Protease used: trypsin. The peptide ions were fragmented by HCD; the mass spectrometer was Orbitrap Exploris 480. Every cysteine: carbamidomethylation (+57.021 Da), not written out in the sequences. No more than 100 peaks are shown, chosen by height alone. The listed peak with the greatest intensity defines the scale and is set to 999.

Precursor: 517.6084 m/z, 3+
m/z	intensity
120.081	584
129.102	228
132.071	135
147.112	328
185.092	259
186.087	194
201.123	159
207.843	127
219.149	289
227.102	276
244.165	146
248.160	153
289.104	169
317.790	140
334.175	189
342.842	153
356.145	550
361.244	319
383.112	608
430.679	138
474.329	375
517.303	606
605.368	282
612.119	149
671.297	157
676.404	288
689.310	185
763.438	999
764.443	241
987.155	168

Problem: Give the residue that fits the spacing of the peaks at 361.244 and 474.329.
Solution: The distance between the peaks is 113.085, which fits the residue mass of leucine or isoleucine (L/I), 113.084.

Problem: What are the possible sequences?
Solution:
- VFSPEEVSAMILTK [almost certain]

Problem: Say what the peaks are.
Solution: 120.081 -> immonium F, 129.102 -> y1-18, 147.112 -> y1, 185.092 -> int(SP), 219.149 -> a2, 227.102 -> int(PE), 248.160 -> y2, 334.175 -> b3, 356.145 -> int(PEE), 361.244 -> y3, 474.329 -> y4, 605.368 -> y5, 671.297 -> b6-18, 676.404 -> y6, 689.310 -> b6, 763.438 -> y7, 764.443 -> y7 13C

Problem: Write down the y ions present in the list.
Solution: y1, y2, y3, y4, y5, y6 and y7.